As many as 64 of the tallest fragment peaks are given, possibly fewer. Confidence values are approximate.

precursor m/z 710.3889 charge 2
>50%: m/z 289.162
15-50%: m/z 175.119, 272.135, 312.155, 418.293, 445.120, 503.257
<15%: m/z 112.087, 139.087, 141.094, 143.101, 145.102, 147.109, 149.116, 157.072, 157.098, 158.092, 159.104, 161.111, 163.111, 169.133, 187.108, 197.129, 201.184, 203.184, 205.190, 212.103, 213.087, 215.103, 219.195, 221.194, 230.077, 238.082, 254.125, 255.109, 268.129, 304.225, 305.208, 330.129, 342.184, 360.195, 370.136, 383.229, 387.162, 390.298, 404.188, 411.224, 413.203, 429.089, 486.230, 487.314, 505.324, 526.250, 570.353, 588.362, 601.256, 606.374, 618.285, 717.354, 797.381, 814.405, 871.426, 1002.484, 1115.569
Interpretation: (itraq8)-ISTPVDVN(deam)NR - very high, 98%
PTMs: an iTRAQ 8-plex tag on the N-terminus and deamidation on N8; Calculated mass: 1418.7672 Da; Error: -2.8 ppm; Bonds covered: 9 of 9; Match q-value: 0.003; Residues whose order the peaks leave open: none
Fragment ions:
289.162 → y2
272.135 → y2-NH3
312.155 → internal PVD
503.257 → y4
175.119 → y1
418.293 → b1
814.405 → y7
169.133 → internal PV-CO
1002.484 → y9
158.092 → y1-NH3
305.208 → tag ion
390.298 → a1
487.314 → b2-H2O
526.250 → internal PVDVN(deam)
618.285 → y5
505.324 → b2
197.129 → internal PV
387.162 → y3-NH3
588.362 → b3-H2O
215.103 → internal VD
411.224 → internal PVDV
112.087 → imm. R-NH3
404.188 → y3
187.108 → internal VD-CO
606.374 → b3
486.230 → y4-NH3
797.381 → y7-NH3
413.203 → internal TPVD
601.256 → y5-NH3
717.354 → y6
230.077 → internal N(deam)N
330.129 → internal DVN(deam)

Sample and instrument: Sampled organism(s): Rattus rattus. Experimental condition: material: INS-1E insulinoma cells; strain: INS-1E. Proteins were proteolysed with trypsin. The instrument in this experiment was LTQ Orbitrap Velos; ions were fragmented by HCD.